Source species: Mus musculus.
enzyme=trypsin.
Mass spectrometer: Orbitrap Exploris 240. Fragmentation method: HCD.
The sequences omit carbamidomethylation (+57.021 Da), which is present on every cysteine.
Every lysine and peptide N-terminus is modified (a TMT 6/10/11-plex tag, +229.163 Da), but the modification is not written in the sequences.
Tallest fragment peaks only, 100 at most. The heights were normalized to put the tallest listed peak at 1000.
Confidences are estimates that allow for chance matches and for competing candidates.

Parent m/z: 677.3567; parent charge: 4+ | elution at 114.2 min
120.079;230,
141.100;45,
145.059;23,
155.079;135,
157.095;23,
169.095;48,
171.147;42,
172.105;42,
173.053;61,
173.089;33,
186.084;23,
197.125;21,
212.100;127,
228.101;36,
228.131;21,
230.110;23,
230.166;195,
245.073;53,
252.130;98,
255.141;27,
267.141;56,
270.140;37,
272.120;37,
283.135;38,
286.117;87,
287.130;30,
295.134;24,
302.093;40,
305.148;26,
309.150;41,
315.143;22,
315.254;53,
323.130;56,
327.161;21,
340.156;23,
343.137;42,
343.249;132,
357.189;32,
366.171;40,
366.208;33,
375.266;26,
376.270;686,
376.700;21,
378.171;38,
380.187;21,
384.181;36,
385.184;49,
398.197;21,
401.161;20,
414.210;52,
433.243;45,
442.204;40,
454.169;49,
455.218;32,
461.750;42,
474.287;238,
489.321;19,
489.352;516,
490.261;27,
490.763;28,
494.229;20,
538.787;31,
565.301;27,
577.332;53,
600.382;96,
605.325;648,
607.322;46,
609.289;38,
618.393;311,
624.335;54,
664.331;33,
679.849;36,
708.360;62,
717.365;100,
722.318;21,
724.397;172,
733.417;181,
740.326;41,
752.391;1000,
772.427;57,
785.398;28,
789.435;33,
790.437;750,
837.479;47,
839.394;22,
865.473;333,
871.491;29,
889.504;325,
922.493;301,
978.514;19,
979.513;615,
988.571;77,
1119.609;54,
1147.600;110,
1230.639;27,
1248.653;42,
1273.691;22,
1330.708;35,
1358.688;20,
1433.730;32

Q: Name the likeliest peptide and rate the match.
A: {"IMMFIGGPATQGPGMVVGDELK": "very high"}

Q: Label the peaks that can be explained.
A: 120.079 is immonium F, 141.100 is internal PA-CO, 145.059 is internal GD-CO, 155.079 is internal GP, 157.095 is internal VG, 169.095 is internal PA, 173.053 is internal GD, 173.089 is internal AT, 186.084 is internal QG, 212.100 is internal GGP, 228.131 is internal IGG, 230.110 is internal TQ, 230.166 is cleaved tag, 245.073 is internal DE, 252.130 is internal PAT-H2O, 270.140 is internal PAT, 272.120 is internal VGD, 283.135 is internal QGP, 286.117 is internal PGM, 287.130 is internal TQG, 302.093 is internal GDE, 315.254 is a_1, 327.161 is internal GPAT, 340.156 is internal QGPG, 343.137 is internal GPGM, 343.249 is b_1, 376.270 is y_1, 384.181 is internal TQGP, 385.184 is internal PGMV, 398.197 is internal PATQ, 401.161 is internal VGDE, 455.218 is internal PATQG, 474.287 is b_2, 489.352 is y_2, 577.332 is a_3, 600.382 is y_3-H2O, 605.325 is b_3, 618.393 is y_3, 724.397 is a_4, 733.417 is y_4, 752.391 is b_4, 772.427 is y_5-H2O, 790.437 is y_5, 837.479 is a_5, 865.473 is b_5, 871.491 is y_6-H2O, 889.504 is y_6, 922.493 is b_6, 979.513 is b_7, 988.571 is y_7, 1119.609 is y_8, 1147.600 is b_9, 1230.639 is b_10-H2O, 1248.653 is b_10, 1273.691 is y_10, 1330.708 is y_11, 1358.688 is b_11-H2O, 1433.730 is b_12

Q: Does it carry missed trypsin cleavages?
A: None were missed.

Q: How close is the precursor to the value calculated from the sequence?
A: -14.1 ppm, based on a calculated m/z of 677.3663.

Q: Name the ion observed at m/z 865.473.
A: What appears at m/z 865.473 is b_5, namely the first 5 residues (IMMFI), charge 1+.

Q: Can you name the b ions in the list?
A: b1, b2, b3, b4, b5, b6, b7, b9, b10 and b12.